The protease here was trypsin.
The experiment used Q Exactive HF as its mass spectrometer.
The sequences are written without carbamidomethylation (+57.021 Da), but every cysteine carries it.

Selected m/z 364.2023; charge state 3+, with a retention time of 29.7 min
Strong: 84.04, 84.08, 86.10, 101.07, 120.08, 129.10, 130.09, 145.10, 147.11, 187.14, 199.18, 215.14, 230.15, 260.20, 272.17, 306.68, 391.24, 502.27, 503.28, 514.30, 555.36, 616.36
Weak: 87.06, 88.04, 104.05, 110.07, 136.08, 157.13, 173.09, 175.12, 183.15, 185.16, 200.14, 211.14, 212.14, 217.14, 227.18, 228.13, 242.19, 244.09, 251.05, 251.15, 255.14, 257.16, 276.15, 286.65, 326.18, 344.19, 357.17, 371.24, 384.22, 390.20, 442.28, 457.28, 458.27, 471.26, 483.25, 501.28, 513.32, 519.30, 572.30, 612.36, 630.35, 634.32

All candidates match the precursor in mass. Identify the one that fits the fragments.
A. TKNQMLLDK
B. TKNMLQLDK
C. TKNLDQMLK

The answer is TKNLDQMLK, option C.

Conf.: 99%
Fragment annotation: 84.04 imm Q-17, 84.08 imm K-17, 86.10 imm L/I, 87.06 imm N, 88.04 imm D, 101.07 imm Q, 104.05 imm M, 129.10 y1-18, 130.09 y1-17, 147.11 y1, 212.14 b2-18, 230.15 b2, 242.19 y2-18, 260.20 y2, 286.65 b5^2+, 326.18 b3-18, 344.19 b3, 357.17 int LDQ, 391.24 y3, 457.28 b4, 471.26 int KNLD, 501.28 y4-18, 502.27 y4-17, 519.30 y4, 572.30 b5, 634.32 y5